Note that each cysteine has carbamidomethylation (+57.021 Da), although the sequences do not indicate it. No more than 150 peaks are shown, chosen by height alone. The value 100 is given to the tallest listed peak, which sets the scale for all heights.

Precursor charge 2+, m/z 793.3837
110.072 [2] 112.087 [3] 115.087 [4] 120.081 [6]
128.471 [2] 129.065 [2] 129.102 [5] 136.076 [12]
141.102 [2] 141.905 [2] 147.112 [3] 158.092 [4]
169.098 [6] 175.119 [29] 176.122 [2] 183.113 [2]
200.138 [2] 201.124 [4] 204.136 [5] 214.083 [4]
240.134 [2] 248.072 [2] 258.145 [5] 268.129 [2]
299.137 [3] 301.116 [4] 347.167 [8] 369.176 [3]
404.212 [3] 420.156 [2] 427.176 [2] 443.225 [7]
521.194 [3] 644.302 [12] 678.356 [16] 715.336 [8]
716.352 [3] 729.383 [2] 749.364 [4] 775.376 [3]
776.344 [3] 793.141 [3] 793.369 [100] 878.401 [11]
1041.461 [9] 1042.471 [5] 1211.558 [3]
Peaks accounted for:
175.119 → y1
347.167 → y3
644.302 → y6
715.336 → y7
878.401 → y8
1041.461 → y9
1211.558 → y11
201.124 → b2
158.092 → y1-NH3
183.113 → b2-H2O
141.102 → internal AP-CO
169.098 → internal AP
240.134 → internal APA
258.145 → internal SGL
369.176 → internal APAE
112.087 → imm(R-NH3)
136.076 → imm(Y)
176.122 → y1 isotope
1042.471 → y9 isotope
ID: LSSSGLYYAPAEGDR (confidence 99%)
Intensity explained: 40%
Bonds covered: 8 of 14
Protein: AAA+ ATPase domain-containing protein (CHLRE_16g685450v5, A0A2K3CUR8)
Measured neutral mass: 1584.753 Da
Order taken from the database: L1-S2, G5-L6, P10-E12, G13-D14

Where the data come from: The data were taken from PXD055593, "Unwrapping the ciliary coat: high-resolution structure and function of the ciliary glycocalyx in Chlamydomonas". Organism(s): Chlamydomonas reinhardtii. The sample: strain: M32; genotype: wild type; material: isolated cilia. Peptides were generated by digestion with trypsin. The mass spectrometer used was Q Exactive HF, with HCD as the fragmentation method.